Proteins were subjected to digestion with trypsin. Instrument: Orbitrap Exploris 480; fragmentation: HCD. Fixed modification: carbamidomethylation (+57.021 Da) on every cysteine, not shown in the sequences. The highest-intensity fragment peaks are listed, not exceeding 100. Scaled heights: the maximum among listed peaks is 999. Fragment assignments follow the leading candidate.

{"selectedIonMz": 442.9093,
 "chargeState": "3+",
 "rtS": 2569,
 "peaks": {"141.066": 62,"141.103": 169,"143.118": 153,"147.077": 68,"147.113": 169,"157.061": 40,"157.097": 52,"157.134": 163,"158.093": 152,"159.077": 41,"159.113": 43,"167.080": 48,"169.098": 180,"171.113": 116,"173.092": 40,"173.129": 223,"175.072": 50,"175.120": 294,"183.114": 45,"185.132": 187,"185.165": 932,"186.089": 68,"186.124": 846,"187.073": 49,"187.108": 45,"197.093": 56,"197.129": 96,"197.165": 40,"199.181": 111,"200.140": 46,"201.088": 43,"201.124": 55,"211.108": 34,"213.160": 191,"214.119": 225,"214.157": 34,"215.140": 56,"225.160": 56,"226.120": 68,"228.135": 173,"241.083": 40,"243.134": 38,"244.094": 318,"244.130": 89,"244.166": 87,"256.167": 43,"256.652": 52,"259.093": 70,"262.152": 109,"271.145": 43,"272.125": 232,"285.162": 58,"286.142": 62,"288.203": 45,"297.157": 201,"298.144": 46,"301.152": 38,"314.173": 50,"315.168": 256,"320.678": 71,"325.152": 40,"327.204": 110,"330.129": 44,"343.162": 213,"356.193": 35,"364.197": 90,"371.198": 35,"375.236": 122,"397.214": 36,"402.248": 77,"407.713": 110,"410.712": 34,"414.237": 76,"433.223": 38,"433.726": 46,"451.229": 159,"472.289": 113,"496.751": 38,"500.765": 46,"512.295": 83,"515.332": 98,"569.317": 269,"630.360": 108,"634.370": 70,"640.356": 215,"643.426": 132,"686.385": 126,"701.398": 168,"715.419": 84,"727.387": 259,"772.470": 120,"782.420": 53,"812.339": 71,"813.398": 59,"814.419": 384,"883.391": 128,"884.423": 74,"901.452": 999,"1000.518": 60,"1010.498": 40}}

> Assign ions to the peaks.
158.09 [y1-NH3] | 175.12 [y1] | 185.17 [a2] | 213.16 [b2] | 256.65 [y4 2+] | 262.15 [y2] | 285.16 [y5 2+] | 301.15 [NVS internal] | 320.68 [y6 2+] | 327.20 [b3] | 364.20 [y7 2+] | 375.24 [y3] | 407.71 [y8 2+] | 414.24 [INVS internal] | 451.23 [y9 2+] | 500.77 [y10 2+] | 512.30 [y4] | 569.32 [y5] | 640.36 [y6] | 727.39 [y7] | 814.42 [y8] | 884.42 [y9-NH3] | 901.45 [y9] | 1000.52 [y10]

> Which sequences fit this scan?
VINVSSSAGHLSR, almost certain, 99%
Likely also present: NAADIINR/2 at m/z 443.74, with 186.09 [b2] | 402.25 [y3] | 515.33 [y4] | 630.36 [y5] | 701.40 [y6]